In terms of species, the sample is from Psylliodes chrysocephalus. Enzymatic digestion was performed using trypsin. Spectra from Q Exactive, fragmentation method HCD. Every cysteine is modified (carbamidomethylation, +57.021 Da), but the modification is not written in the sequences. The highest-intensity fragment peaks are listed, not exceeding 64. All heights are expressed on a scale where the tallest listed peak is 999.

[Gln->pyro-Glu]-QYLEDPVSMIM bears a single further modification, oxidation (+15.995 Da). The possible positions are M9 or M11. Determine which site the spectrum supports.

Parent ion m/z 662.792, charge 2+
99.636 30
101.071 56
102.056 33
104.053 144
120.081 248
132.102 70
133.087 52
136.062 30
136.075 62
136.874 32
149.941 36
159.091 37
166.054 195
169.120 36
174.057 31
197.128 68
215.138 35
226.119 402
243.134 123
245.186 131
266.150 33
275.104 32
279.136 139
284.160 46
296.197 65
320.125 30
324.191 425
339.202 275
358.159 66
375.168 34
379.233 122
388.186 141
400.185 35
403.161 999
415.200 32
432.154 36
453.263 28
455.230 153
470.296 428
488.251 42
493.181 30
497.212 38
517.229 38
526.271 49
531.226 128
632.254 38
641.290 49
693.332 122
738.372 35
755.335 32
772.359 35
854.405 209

The site of modification is M11; the peptide is [Gln->pyro-Glu]-QYLEDPVSMIM[Oxidation]. There is a fit between y1 at 166.054 and y2 at 279.136 and M11, and none between y1 at 166.054 and y2 at 279.136 and M9.

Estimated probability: 0.98
Fragment ions: y1 = 166.05; immonium M = 104.05; b3 = 388.19; y2 = 279.14; y6 = 693.33; immonium Y = 136.08; immonium Q = 101.07; b5 = 632.25; b4 = 517.23; y4 = 497.21; y2-CH4SO = 215.14; immonium E = 102.06; b2 = 275.10